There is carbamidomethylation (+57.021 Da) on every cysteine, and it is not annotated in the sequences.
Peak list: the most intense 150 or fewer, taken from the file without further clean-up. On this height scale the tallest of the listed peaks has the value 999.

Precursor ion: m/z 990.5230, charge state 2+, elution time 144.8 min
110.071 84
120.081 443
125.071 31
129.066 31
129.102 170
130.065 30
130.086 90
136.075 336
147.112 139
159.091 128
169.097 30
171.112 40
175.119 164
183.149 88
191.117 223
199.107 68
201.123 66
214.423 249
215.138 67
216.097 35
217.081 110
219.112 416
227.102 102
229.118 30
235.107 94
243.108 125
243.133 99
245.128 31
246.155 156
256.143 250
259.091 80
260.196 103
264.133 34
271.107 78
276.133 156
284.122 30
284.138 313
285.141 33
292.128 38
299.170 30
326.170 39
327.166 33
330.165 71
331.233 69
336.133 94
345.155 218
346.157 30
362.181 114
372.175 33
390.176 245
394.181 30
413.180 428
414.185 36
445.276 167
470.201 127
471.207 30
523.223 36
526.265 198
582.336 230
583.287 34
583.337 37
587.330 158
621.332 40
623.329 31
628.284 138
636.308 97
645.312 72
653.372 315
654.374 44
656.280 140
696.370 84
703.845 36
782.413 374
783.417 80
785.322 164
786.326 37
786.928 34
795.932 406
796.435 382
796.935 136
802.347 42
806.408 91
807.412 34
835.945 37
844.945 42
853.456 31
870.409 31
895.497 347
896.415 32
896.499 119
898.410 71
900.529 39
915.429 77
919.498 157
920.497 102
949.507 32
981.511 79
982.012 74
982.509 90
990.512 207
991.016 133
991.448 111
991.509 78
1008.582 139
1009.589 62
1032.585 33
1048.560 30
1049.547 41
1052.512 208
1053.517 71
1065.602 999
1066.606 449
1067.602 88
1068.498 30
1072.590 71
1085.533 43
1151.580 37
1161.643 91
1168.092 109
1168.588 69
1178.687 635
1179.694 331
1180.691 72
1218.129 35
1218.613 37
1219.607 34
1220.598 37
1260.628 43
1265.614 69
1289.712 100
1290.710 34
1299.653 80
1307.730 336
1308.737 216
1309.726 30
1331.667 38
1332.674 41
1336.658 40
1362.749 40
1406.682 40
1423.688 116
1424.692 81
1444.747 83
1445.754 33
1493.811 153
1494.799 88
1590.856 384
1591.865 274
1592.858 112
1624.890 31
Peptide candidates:
1) FAGNPWELGLIEAHNALK, probability 0.99
Mods: none | Elemental formula: C92H138N24O25 | Monoisotopic mass: 1979.0265 Da | Precursor mass error: +2.5 ppm | Bond coverage: 16 of 17 | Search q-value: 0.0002 | Measured neutral mass: 1979.031 Da
Ions assigned:
| m/z | ion |
|---|---|
| 1065.602 | y10+ |
| 1178.687 | y11+ |
| 1066.606 | y10+ isotope |
| 120.081 | F immonium |
| 413.180 | internal PWE |
| 219.112 | b2+ |
| 795.932 | y14++ |
| 1590.856 | y14+ |
| 796.435 | y14++ isotope |
| 782.413 | y7+ |
| 895.497 | y8+ |
| 1307.730 | y12+ |
| 1179.694 | y11+ isotope |
| 653.372 | y6+ |
| 284.138 | internal PW |
| 1591.865 | y14+ isotope |
| 256.143 | internal PW-CO |
| 390.176 | b4+ |
| 582.336 | y5+ |
| 191.117 | a2+ |
| 1308.737 | y12+ isotope |
| 990.512 | parent++ |
| 526.265 | internal PWEL |
| 129.102 | y1-H2O+ |
| 445.276 | y4+ |
| 785.322 | b7-NH3+ |
| 276.133 | b3+ |
| 1493.811 | y13+ |
| 656.280 | b6-NH3+ |
| 1008.582 | y9+ |
| 147.112 | y1+ |
| 796.935 | y14++ 2nd isotope |
| 991.016 | parent++ isotope |
| 159.091 | W immonium |
| 470.201 | b5-NH3+ |
| 243.108 | internal AGN |
| 896.499 | y8+ isotope |
| 362.181 | a4+ |
| 1592.858 | y14+ 2nd isotope |
| 260.196 | y2+ |
| 1289.712 | y12-H2O+ |
| 243.133 | internal EL |
| 982.509 | parent-H2O++ 2nd isotope |
| 130.086 | y1-NH3+ |
| 1067.602 | y10+ 2nd isotope |
| 696.370 | internal PWELGL |
| 110.071 | H immonium |
| 783.417 | y7+ isotope |
| 981.511 | parent-H2O++ |
| 915.429 | b8+ |
| 982.012 | parent-H2O++ isotope |
| 1180.691 | y11+ 2nd isotope |
| 898.410 | b8-NH3+ |
| 331.233 | y3+ |
| 215.138 | internal EL-CO |
| 1009.589 | y9+ isotope |
| 654.374 | y6+ isotope |
| 1085.533 | b10+ |
| 802.347 | b7+ |
| 171.112 | internal LG |
| 583.337 | y5+ isotope |
| 786.326 | b7-NH3+ isotope |
| 414.185 | internal PWE isotope |
| 1290.710 | y12-H2O+ isotope |
| 786.928 | y14-H2O++ |
| 583.287 | internal PWELG |
| 285.141 | internal PW isotope |
| 129.066 | internal AG |
| 471.207 | b5-NH3+ isotope |
| 299.170 | internal NAL |
| 394.181 | internal AHNA |

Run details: Sample conditions: organism: microbial mat metagenome (Epsilon- and Gammaproteobacteria); material: filamentous microbial biofilm; setting: shallow-water marine gas vent, about 3 m depth; extract: total protein, Laemmli buffer and urea, in-gel trypsin digest; method: label-free nanoLC-MS/MS, C18, Q Exactive HF, data-dependent acquisition. Enzyme used for proteolysis: trypsin.